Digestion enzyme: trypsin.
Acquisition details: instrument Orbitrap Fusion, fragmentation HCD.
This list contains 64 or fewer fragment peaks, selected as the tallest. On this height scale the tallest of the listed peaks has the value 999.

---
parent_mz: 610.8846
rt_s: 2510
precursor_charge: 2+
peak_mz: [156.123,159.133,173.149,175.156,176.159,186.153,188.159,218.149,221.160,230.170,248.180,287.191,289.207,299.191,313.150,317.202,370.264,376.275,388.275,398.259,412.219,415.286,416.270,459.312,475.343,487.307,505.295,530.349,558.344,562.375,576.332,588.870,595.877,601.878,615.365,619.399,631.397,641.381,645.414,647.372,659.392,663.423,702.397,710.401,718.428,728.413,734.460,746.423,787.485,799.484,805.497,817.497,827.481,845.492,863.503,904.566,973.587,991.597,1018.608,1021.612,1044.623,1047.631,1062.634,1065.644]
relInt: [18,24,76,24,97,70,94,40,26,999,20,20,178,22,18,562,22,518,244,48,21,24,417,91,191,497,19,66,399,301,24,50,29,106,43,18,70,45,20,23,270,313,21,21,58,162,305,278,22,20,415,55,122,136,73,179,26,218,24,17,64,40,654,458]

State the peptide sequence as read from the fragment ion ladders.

The precursor has m/z 610.8846 and charge 2+, which gives a neutral mass of 1219.755 Da.

Start at 19.018 (water plus a proton) and follow the y series from the C-terminus:
y1 376.275: +357.257 = K(+229.16)
y2 475.343: +99.068 = V
y3 562.375: +87.032 = S
y4 663.423: +101.048 = T
y5 734.460: +71.037 = A
y6 805.497: +71.037 = A
y7 904.566: +99.069 = V
Intact peptide (MH+) less the final y ion: 316.20 = S with the terminal +229.16

Take a proton (1.007) as the start and read the b series from the N-terminus:
b1 317.202: +316.195 = S with the terminal +229.16
b2 416.270: +99.068 = V
b3 487.307: +71.037 = A
b4 558.344: +71.037 = A
b5 659.392: +101.048 = T
b6 746.423: +87.031 = S
b7 845.492: +99.069 = V
Subtracting water and the last b ion from MH+: 357.26 = K(+229.16)

Spectrum assigned to (+229.16)-SVAATSVK(+229.16) (calc. 1219.754 Da).

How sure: 99%
Ion assignments:
230.170 → whole tag
317.202 → b1
376.275 → y1
487.307 → b3
416.270 → b2
805.497 → y6
558.344 → b4
663.423 → y4
734.460 → y5
562.375 → y3
746.423 → b6
659.392 → b5
388.275 → a2
475.343 → y2
904.566 → y7
289.207 → a1
728.413 → b6-H2O
845.492 → b7
827.481 → b7-H2O
601.878 → p-H2O^2+
459.312 → a3
631.397 → a5
530.349 → a4
718.428 → a6
817.497 → a7
398.259 → b2-H2O
641.381 → b5-H2O
787.485 → y6-H2O
645.414 → y4-H2O